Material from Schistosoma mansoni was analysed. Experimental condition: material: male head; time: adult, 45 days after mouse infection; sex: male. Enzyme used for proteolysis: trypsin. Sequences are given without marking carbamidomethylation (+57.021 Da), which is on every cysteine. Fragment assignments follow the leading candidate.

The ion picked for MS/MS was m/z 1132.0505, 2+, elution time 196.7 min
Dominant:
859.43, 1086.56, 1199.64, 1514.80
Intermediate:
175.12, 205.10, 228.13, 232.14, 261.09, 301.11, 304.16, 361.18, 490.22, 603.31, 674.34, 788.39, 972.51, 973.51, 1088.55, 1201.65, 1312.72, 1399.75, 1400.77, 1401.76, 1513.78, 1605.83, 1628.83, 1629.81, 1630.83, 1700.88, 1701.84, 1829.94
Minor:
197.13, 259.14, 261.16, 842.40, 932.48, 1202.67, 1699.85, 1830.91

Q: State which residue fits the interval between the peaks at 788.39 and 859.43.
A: They sit 71.04 apart, and that matches alanine (A) (residue mass 71.04).

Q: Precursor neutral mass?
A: Mass (neutral) 2262.086 Da, computed as (m/z − 1.00728) × 2.

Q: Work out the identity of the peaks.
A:
  175.12 y1 +R
  232.14 y2 +G
  361.18 y3 +E
  490.22 y4 +E
  603.31 y5 +I
  674.34 y6 +A
  788.39 y7 +N
  859.43 y8 +A
  972.51 y9 +I
  1086.56 y10 +N
  1199.64 y11 +L
  1312.72 y12 +L
  1399.75 y13 +S
  1513.78 y14 +N
  1628.83 y15 +D
  1699.85 y16 +A
  205.10 b2 +FG
  304.16 b3 +V
  842.40 y8-NH3
  228.13 internal LN
  261.09 internal ME
  301.11 internal ADN

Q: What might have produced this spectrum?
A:
1. FGVMEADNSLLNIANAIEEGR	0.99